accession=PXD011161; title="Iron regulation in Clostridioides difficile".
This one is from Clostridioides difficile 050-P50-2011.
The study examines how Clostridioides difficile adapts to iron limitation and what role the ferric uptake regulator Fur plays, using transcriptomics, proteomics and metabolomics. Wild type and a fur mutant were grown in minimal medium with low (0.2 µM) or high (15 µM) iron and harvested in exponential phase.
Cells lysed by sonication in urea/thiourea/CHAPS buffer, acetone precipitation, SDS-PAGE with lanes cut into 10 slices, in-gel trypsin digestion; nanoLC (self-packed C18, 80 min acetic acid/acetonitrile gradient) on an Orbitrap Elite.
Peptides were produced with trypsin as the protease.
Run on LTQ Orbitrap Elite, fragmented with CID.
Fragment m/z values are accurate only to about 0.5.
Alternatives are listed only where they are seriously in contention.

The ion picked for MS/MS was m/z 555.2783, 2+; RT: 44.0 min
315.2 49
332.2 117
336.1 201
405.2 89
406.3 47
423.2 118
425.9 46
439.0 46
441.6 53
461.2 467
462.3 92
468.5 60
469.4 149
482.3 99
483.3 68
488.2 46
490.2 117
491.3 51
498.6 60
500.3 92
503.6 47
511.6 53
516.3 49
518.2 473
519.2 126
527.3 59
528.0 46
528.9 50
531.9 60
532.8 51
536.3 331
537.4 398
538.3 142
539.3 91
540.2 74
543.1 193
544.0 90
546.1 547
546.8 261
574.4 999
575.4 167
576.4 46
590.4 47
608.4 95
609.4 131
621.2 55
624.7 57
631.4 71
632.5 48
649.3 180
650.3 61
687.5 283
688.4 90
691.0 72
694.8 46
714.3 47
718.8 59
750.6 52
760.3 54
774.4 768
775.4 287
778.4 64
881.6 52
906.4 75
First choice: DGYSIIEQGK (near certain, 99%)
Molecular formula: C48H76N12O18; Share of listed intensity explained: 64%; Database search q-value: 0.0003; Neutral mass: 1108.542 Da
Explained peaks: y3-17 at 315.2, y3 at 332.2, b3 at 336.1, b4-18 at 405.2, b4 at 423.2, y4 at 461.2, y4+i at 462.3, y8^2 at 469.4, b5-18 at 518.2, b5-18+i at 519.2, b5 at 536.3, precursor-18^2 at 546.1, y5 at 574.4, y5+i at 575.4, b6-18 at 631.4, b6 at 649.3, b6+i at 650.3, y6 at 687.5, y6+i at 688.4, b7-18 at 760.3, y7 at 774.4, y7+i at 775.4, b7 at 778.4, b8 at 906.4